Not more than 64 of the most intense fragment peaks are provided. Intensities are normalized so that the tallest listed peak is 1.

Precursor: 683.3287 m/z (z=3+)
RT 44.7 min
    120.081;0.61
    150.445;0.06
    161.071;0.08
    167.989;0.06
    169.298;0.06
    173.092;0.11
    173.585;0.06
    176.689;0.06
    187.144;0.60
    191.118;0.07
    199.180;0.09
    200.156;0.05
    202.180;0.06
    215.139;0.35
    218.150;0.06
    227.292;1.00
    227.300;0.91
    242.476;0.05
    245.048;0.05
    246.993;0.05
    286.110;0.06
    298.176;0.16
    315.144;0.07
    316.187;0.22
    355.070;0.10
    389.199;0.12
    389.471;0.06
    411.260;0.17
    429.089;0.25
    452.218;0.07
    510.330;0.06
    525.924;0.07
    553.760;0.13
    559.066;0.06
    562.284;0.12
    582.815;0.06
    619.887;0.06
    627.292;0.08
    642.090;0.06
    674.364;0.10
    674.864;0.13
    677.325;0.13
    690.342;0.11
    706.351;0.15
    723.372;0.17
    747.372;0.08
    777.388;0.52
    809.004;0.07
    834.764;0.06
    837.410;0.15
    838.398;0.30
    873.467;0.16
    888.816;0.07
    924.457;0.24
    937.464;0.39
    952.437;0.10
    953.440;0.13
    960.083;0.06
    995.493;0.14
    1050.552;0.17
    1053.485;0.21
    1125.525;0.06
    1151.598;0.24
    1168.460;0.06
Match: RLYGSEAFATDFQDSAAAK 99%
PTMs: none | Calculated mass: 2046.9647 Da | Bond coverage: 9 of 18 | Source protein: Alpha-1-antichymotrypsin (SERPINA3, P01011) | Position in protein: 159-177 | Stretches of unproven order: R1-E6, D14-A17, A18-K19
Labelled peaks:
- 120.081: imm F
- 218.150: y2
- 389.199: b7(2+)
- 553.760: y11-H2O(2+)
- 562.284: y6
- 627.292: y12-H2O(2+)
- 677.325: precursor-H2O(3+)
- 690.342: y7
- 706.351: b6
- 777.388: b7
- 837.410: y8
- 924.457: b8
- 952.437: y9
- 995.493: b9
- 1053.485: y10
Likely co-fragmented peptide: TLTIVDTGIGM(ox)TK, charge 2, m/z 683.37; its peaks: b2 215.139, b3 316.187, y4 452.218, y7 723.372, y8 838.398, y9 937.464, y10 1050.552, y11 1151.598

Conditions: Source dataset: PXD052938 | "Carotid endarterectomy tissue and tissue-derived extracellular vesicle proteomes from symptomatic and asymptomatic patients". Sample origin: Homo sapiens. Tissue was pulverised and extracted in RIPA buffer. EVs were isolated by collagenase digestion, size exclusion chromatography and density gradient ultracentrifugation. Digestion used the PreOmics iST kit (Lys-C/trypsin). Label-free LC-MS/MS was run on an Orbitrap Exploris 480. Enzymatic digestion was performed using trypsin. Acquisition: HCD on Orbitrap Exploris 480.